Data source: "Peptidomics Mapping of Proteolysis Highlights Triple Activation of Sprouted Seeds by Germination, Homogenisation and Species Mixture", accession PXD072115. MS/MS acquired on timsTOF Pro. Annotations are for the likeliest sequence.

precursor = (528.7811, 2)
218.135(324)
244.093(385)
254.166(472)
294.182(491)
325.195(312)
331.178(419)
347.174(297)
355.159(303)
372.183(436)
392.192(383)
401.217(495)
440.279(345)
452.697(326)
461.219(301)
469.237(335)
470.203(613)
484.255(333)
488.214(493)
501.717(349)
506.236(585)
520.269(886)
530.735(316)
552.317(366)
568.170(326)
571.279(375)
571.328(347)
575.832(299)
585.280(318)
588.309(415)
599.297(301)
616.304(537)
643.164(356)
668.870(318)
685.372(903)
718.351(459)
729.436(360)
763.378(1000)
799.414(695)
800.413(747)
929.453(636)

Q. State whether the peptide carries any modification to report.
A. The answer is no.

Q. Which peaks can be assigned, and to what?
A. 763.378 -> b6, 685.372 -> y5, 520.269 -> precursor-NH3 2+, 799.414 -> y6, 506.236 -> int NPFF, 616.304 -> b5, 488.214 -> int ENPF, 294.182 -> y2, 372.183 -> b3, 588.309 -> y4, 469.237 -> b4, 355.159 -> b3-NH3

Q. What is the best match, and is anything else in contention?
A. KENPFFFK - firm, 99%

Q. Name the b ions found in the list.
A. b3, b4, b5 and b6.

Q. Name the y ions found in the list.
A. y2, y4, y5 and y6.

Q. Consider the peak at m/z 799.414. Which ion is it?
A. Peak at m/z 799.414, assigned y6: the last 6 residues (NPFFFK), charge 1+.

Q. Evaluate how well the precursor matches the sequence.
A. The expected m/z is 528.7793, making the error +3.4 ppm.